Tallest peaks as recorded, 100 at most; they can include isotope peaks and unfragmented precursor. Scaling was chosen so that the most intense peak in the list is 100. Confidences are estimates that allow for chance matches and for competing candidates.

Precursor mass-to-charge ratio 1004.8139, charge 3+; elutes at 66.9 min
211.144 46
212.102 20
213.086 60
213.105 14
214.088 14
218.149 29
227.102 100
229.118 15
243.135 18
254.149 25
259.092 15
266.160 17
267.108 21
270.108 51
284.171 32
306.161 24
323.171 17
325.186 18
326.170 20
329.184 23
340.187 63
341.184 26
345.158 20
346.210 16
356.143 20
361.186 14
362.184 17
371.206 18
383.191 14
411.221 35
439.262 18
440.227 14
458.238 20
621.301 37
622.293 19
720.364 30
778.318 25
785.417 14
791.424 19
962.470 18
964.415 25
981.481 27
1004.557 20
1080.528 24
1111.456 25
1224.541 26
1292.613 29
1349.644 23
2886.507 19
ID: WFDTNYHFIVPELGPDVNFVYSSHK at M+1
Assignment confidence: 0.90
PTMs: none | Chemical formula: C144H195N33O39 | Calculated mass: 3010.4290 Da | Matched intensity: 40% | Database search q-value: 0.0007 | Measured neutral mass: 3011.420 Da (M+1 peak) | Order not shown by the fragments: W1-F8, V10-L13, P15-D16, N18-F19, H24-K25
Ions assigned:
284.171	y2 +HK
371.206	y3 +S
458.238	y4 +S
621.301	y5 +Y
720.364	y6 +V
981.481	y8 +NF
1080.528	y9 +V
1292.613	y11 +PD
1349.644	y12 +G
1111.456	b8
1224.541	b9 +I
266.160	y2-H2O
440.227	y4-H2O
306.161	a2
270.108	internal-GPD
326.170	internal-VPE
340.187	internal-PEL
361.186	internal-VNF
383.191	internal-LGPD

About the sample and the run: Enzyme: trypsin. The experiment used HCD for fragmentation.